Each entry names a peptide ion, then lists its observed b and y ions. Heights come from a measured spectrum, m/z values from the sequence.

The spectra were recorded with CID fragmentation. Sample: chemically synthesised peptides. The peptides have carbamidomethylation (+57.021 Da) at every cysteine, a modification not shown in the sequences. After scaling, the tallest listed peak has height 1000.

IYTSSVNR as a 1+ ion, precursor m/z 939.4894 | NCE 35
(826.405 507) [y7] / (765.378 313) [b7] /
(663.342 1000) [y6] / (651.335 358) [b6] /
(562.294 896) [y5] / (552.266 299) [b5] /
(475.262 970) [y4] / (465.234 164) [b4] /
(388.230 478) [y3] / (378.202 433) [b3] /
(289.162 164) [y2] / (277.155 254) [b2]

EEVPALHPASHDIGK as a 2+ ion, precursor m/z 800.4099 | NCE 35
(1453.707 10) [b14] / (1396.686 40) [b13] /
(1341.727 20) [y13] / (1283.601 90) [b12] /
(1242.659 140) [y12] / (1168.575 10) [b11] /
(1145.606 20) [y11] / (1074.569 60) [y10] /
(1031.516 10) [b10] / (961.485 260) [y9] /
(944.484 70) [b9] / (824.426 510) [y8] /
(776.394 210) [b7] / (735.889 80) [y14 2+] /
(727.373 170) [y7] / (698.846 30) [b13 2+] /
(671.367 380) [y13 2+] / (656.336 50) [y6] /
(642.304 30) [b12 2+] / (639.335 70) [b6] /
(621.833 1000) [y12 2+] / (584.791 10) [b11 2+] /
(569.304 30) [y5] / (537.788 20) [y10 2+] /
(481.246 20) [y9 2+] / (455.214 10) [b4] /
(437.227 20) [b8 2+] / (432.245 20) [y4] /
(317.218 90) [y3] / (259.092 20) [b2]

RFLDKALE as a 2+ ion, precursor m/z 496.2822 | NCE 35
(844.504 70) [b7] / (835.456 20) [y7] /
(731.420 390) [b6] / (688.388 20) [y6] /
(660.383 380) [b5] / (575.304 20) [y5] /
(532.288 440) [b4] / (460.277 150) [y4] /
(422.756 1000) [b7 2+] / (418.232 30) [y7 2+] /
(417.261 160) [b3] / (366.214 180) [b6 2+] /
(332.182 20) [y3] / (330.695 20) [b5 2+] /
(304.177 30) [b2] / (261.145 230) [y2] /
(148.060 50) [y1]

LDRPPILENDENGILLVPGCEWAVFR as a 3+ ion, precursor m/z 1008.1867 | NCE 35
(1902.033 40) [b17] / (1576.797 10) [b14] /
(1446.756 40) [y12] / (1424.721 20) [b25 2+] /
(1351.186 30) [b24 2+] / (1333.672 50) [y11] /
(1301.652 10) [b23 2+] / (1292.648 30) [b11] /
(1222.618 30) [y21 2+] / (1220.588 140) [y10] /
(1121.520 1000) [y9] / (1109.533 10) [y19 2+] /
(1108.573 10) [b20 2+] / (1024.467 40) [y8] /
(967.445 30) [y7] / (951.520 990) [b17 2+] /
(934.536 30) [b8] / (930.477 10) [y16 2+] /
(901.986 260) [b16 2+] / (845.444 120) [b15 2+] /
(788.902 60) [b14 2+] / (780.424 40) [y13 2+] /
(732.360 10) [b13 2+] / (723.882 30) [y12 2+] /
(692.409 20) [b6] / (678.372 10) [y5] /
(610.798 20) [y10 2+] / (561.263 90) [y9 2+] /
(492.293 10) [y4]

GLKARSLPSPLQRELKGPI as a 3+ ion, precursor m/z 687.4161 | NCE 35
(1150.694 20) [y10] / (1053.641 10) [y9] /
(945.568 30) [y17 2+] / (940.557 20) [y8] /
(916.547 230) [b17 2+] / (910.547 40) [b9] /
(888.036 1000) [b16 2+] / (881.520 20) [y16 2+] /
(823.989 140) [b15 2+] / (812.499 20) [y7] /
(767.951 120) [y14 2+] / (726.462 40) [b7] /
(702.925 30) [b13 2+] / (667.893 40) [y12 2+] /
(656.398 20) [y6] / (624.875 10) [b12 2+] /
(613.378 20) [b6] / (575.851 50) [y10 2+] /
(560.846 10) [b11 2+] / (527.355 20) [y5] /
(526.346 10) [b5] / (504.303 20) [b10 2+] /
(455.777 20) [b9 2+] / (414.271 20) [y4] /
(412.261 10) [b8 2+] / (286.176 50) [y3] /
(229.155 40) [y2]

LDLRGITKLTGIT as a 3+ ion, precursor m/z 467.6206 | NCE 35
(769.457 43) [b7] / (733.445 22) [y7] /
(668.409 54) [b6] / (644.385 141) [y12 2+] /
(641.398 1000) [b12 2+] / (632.398 141) [y6] /
(586.872 152) [y11 2+] / (584.856 76) [b11 2+] /
(556.345 54) [b10 2+] / (555.325 11) [b5] /
(505.821 22) [b9 2+] / (498.303 22) [b4] /
(452.279 120) [y9 2+] / (449.279 141) [b8 2+] /
(423.768 43) [y8 2+] / (367.226 11) [y7 2+] /
(334.708 22) [b6 2+] / (229.118 33) [b2]

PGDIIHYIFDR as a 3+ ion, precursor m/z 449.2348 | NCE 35
(909.483 10) [b8] / (850.421 70) [y6] /
(796.399 40) [b7] / (713.362 500) [y5] /
(633.336 230) [b6] / (624.822 1000) [y10 2+] /
(596.311 290) [y9 2+] / (586.293 120) [b10 2+] /
(550.298 450) [y4] / (538.798 80) [y8 2+] /
(528.779 60) [b9 2+] / (496.277 210) [b5] /
(482.256 80) [y7 2+] / (455.245 30) [b8 2+] /
(437.214 360) [y3] / (425.714 290) [y6 2+] /
(398.703 350) [b7 2+] / (383.193 170) [b4] /
(357.184 60) [y5 2+] / (317.171 410) [b6 2+] /
(290.146 30) [y2] / (275.653 30) [y4 2+] /
(270.108 100) [b3] / (175.119 140) [y1] /
(155.081 30) [b2]

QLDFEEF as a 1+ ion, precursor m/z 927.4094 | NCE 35
(799.351 10) [y6] / (762.330 1000) [b6] /
(686.267 110) [y5] / (633.288 620) [b5] /
(571.240 100) [y4] / (504.245 200) [b4] /
(424.171 50) [y3] / (357.177 80) [b3]

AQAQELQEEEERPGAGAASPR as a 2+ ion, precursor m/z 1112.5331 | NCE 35
(1953.926 50) [y18] / (1952.894 60) [b19] /
(1865.862 40) [b18] / (1794.825 20) [b17] /
(1723.788 20) [b16] / (1666.767 40) [b15] /
(1595.730 30) [b14] / (1455.682 10) [y14] /
(1441.655 350) [b12] / (1326.640 100) [y13] /
(1285.554 60) [b11] / (1197.597 140) [y12] /
(1156.512 50) [b10] / (1077.015 30) [y20 2+] /
(1068.554 360) [y11] / (1027.469 60) [b9] /
(1012.985 70) [y19 2+] / (977.467 40) [y18 2+] /
(939.512 310) [y10] / (913.437 90) [y17 2+] /
(898.427 70) [b8] / (897.916 50) [b17 2+] /
(862.398 20) [b16 2+] / (848.916 420) [y16 2+] /
(792.374 30) [y15 2+] / (783.411 1000) [y9] /
(769.858 40) [b13 2+] / (769.384 50) [b7] /
(728.345 30) [y14 2+] / (686.358 40) [y8] /
(663.823 120) [y13 2+] / (641.325 50) [b6] /
(629.337 60) [y7] / (599.302 40) [y12 2+] /
(558.299 80) [y6] / (534.781 70) [y11 2+] /
(528.241 30) [b5] / (501.278 30) [y5] /
(470.260 30) [y10 2+] / (430.241 20) [y4] /
(359.204 30) [y3]

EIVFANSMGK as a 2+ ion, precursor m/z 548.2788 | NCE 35
(892.423 10) [b8] / (853.424 440) [y8] /
(754.355 1000) [y7] / (674.351 10) [b6] /
(607.287 770) [y6] / (560.308 20) [b5] /
(536.250 420) [y5] / (489.271 40) [b4] /
(427.215 390) [y8 2+] / (422.207 180) [y4] /
(377.681 80) [y7 2+] / (342.202 80) [b3] /
(335.175 40) [y3] / (243.134 130) [b2] /
(204.134 60) [y2]